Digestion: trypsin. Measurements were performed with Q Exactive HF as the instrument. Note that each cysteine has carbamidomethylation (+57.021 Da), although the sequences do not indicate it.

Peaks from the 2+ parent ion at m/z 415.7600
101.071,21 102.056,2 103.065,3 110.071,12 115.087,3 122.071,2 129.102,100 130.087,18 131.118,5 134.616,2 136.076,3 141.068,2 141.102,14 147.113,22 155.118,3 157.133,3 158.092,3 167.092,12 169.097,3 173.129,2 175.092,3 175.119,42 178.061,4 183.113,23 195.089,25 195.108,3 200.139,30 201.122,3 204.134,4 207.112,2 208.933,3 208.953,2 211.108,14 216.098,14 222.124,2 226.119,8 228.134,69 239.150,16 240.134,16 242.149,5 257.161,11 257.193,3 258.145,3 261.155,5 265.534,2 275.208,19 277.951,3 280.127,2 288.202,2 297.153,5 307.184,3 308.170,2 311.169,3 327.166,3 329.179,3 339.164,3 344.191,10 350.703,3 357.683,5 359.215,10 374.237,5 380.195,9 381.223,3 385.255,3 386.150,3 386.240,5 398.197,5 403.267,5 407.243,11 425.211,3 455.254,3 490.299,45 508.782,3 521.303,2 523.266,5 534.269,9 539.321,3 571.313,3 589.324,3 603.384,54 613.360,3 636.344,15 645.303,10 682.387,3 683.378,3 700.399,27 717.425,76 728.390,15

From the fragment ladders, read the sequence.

Given a precursor m/z of 415.7600 and a charge of 2+, the neutral mass equals 829.505 Da.

y ions read from the C-terminal end; the starting point is water plus a proton (19.018):
y1 147.113: +128.095 = K
y2 275.208: +128.095 = K
y3 403.267: +128.059 = Q
y4 490.299: +87.032 = S
y5 603.384: +113.085 = L/I
y6 717.425: +114.041 = N
What remains between the final y ion and the whole peptide (MH+)? 113.09 = L/I

The sequence assigned to this spectrum is INLSQKK, and its computed mass is 829.502 Da. The ladders do not distinguish L from I.

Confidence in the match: 99%
Peak labels: 129.102 y1-H2O+, 717.425 y6+, 228.134 b2+, 603.384 y5+, 490.299 y4+, 200.139 a2+, 700.399 y6-NH3+, 183.113 int LS-H2O, 147.113 y1+, 101.071 imm(Q), 275.208 y2+, 130.087 y1-NH3+, 211.108 b2-NH3+, 216.098 int SQ, 407.243 precursor-NH3++, 257.161 int QK, 344.191 int SQK, 359.215 y6++, 386.240 y3-NH3+, 403.267 y3+, 385.255 y3-H2O+, 350.703 y6-NH3++, 201.122 int LS, 173.129 int LS-CO